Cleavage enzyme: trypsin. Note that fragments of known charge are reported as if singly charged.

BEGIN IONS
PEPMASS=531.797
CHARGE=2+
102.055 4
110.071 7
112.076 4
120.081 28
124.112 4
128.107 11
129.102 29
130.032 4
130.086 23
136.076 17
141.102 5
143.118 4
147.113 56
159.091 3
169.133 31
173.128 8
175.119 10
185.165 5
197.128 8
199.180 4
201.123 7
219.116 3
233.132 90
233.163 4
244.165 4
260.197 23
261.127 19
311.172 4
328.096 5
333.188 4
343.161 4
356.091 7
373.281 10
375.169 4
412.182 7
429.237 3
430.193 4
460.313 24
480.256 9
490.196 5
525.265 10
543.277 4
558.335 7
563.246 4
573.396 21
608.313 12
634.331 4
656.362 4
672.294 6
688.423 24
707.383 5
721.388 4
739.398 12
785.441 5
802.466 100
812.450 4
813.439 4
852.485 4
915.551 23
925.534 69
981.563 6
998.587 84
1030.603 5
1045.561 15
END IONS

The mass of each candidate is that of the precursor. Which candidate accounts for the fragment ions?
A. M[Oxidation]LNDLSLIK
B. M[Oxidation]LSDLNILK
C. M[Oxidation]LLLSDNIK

A; M[Oxidation]LNDLSLIK. Count of matched b and y ions: 11 for A, 7 for B and 5 for C.

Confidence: secure
Peak identities:
* 129.102 = y1-H2O
* 130.086 = y1-NH3
* 147.113 = y1
* 173.128 = int(LS-CO)
* 197.128 = b2-CH4SO
* 201.123 = int(LS)
* 233.132 = a2
* 260.197 = y2
* 261.127 = b2
* 311.172 = b3-CH4SO
* 343.161 = int(LND)
* 373.281 = y3
* 375.169 = b3
* 429.237 = int(DLSL)
* 430.193 = int(NDLS)
* 460.313 = y4
* 490.196 = b4
* 573.396 = y5
* 688.423 = y6
* 739.398 = b7-CH4SO
* 785.441 = y7-NH3
* 802.466 = y7
* 852.485 = b8-CH4SO
* 915.551 = y8